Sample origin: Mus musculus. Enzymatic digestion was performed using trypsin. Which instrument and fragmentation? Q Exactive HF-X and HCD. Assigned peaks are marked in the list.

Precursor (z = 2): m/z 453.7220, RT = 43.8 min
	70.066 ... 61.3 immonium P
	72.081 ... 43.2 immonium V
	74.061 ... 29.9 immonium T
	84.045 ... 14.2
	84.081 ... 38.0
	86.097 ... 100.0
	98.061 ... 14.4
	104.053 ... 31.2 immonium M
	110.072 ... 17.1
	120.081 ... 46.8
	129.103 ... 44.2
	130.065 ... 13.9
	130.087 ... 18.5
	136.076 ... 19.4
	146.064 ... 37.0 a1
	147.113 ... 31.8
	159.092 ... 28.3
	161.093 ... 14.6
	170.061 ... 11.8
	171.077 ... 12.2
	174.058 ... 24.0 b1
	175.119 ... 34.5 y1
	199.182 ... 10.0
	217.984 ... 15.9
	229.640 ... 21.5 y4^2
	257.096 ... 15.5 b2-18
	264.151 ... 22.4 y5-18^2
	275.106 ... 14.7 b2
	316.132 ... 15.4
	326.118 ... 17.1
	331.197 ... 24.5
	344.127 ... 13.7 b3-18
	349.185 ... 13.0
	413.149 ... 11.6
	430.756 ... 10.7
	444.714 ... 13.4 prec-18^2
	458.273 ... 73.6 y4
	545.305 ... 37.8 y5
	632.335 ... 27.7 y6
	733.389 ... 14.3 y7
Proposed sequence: [+42.0106]-MTSSPVSR [almost certain, 99%]
Modifications: acetylation on the N-terminus
Chemical formula: C36H63N11O14S
Monoisotopic mass: 905.4277 Da
Precursor error: +2.0 ppm
From protein: Mapk-regulated corepressor-interacting protein 1 (Mcrip1, Q3UGS4)
Residues: 1-8
Species: Mus musculus
Order not fixed by the main ion series: P5-S7